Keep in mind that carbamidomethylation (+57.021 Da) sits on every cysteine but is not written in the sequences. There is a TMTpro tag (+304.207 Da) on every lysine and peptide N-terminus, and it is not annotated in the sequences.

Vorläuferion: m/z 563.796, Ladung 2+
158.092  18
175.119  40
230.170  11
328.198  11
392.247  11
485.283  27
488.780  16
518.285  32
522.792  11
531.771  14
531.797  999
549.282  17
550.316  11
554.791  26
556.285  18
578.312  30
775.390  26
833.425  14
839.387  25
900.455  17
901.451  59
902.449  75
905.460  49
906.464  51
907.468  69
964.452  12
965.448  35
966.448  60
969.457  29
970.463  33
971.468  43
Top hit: SGEGM[Oxidation]GIR
Est. probability: 90%
Alternative assignments: nothing close
PTMs: oxidation on M5; Molecular formula: C39[13C]7H80N12[15N]2O16S; Matched intensity: 66%; Neutral mass: 1125.577 Da; Residues the ladder does not order: G2-E3, G4-G6
Fragment ions: {"158.092": "y1-NH3", "175.119": "y1", "328.198": "y3-NH3", "392.247": "b1", "485.283": "y5-CH4SO", "531.797": "parent-CH4SO++", "549.282": "y5", "550.316": "a3", "554.791": "parent-H2O++", "578.312": "b3", "775.390": "b6-CH4SO", "839.387": "b6"}

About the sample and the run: The sample under study is from Mus musculus. Sample details: extract: streptavidin-enriched biotinylated proteins; fraction: fraction 7. enzyme=trypsin. The method of fragmentation was HCD.